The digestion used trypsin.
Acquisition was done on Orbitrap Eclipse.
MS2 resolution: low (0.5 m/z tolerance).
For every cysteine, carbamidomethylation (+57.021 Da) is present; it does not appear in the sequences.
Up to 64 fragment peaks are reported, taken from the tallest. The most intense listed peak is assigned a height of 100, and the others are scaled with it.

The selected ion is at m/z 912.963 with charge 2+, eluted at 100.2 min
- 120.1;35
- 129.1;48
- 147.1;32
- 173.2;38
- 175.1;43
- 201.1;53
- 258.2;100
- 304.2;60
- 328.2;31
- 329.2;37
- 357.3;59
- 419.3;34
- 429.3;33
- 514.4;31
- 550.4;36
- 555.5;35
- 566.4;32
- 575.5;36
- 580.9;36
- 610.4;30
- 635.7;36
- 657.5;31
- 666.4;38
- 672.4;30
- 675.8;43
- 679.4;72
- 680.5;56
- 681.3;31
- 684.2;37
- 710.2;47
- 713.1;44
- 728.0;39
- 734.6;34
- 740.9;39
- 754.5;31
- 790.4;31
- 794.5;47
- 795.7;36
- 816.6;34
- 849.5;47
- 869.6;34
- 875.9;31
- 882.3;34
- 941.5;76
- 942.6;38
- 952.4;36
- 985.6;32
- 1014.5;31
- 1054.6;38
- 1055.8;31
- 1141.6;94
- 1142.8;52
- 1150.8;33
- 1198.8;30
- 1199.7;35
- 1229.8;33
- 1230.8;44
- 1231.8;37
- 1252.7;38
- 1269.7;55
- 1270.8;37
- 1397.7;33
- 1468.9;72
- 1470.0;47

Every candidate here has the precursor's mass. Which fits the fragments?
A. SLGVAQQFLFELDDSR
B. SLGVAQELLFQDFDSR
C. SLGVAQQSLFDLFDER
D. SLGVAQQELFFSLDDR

C, which is SLGVAQQSLFDLFDER. Series b and y, matched ions: 12 for A, 11 for B, 19 for C and 12 for D.

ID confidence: almost certain
What each peak is:
175.1  y1
304.2  y2
419.3  y3
566.4  y4
679.4  y5
794.5  y6
941.5  y7
1054.6  y8
1141.6  y9
1269.7  y10
635.7  y10²⁺
1397.7  y11
1468.9  y12
869.6  y15²⁺
201.1  b2
258.2  b3
357.3  b4
666.4  b7-H2O
173.2  a2
120.1  imm F
942.6  y7 13C
1055.8  y8 13C
1142.8  y9 13C
1270.8  y10 13C
1470.0  y12 13C